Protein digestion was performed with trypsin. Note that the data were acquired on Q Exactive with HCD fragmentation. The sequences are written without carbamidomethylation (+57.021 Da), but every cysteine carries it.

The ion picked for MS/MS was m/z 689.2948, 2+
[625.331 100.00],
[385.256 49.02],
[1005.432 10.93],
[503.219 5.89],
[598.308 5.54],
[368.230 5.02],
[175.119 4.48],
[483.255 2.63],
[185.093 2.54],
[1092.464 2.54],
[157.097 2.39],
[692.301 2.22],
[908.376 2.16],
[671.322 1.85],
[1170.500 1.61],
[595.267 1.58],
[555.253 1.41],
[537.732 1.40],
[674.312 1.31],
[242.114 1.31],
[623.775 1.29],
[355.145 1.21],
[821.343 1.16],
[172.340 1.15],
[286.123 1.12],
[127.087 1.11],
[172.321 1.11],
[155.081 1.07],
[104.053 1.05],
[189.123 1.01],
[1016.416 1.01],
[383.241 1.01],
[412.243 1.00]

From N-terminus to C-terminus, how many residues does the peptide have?
Its length is 13 residues.

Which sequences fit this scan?
MGPSPSEGAEMER (confident, 99%)

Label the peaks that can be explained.
104.053 -> imm. M | 175.119 -> y1 | 286.123 -> b3 | 355.145 -> b4-H2O | 503.219 -> y9(2+) | 537.732 -> y10-H2O(2+) | 595.267 -> y11(2+) | 623.775 -> y12(2+) | 692.301 -> y6 | 821.343 -> y7 | 908.376 -> y8 | 1005.432 -> y9 | 1092.464 -> y10

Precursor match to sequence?
m/z calculated: 689.2923. Resulting error: +3.6 ppm.

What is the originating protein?
LIM and SH3 domain protein 1 (LASP1, A0A8V1A7V7, Gallus gallus), residues 131 to 143.

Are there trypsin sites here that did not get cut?
Count: 0.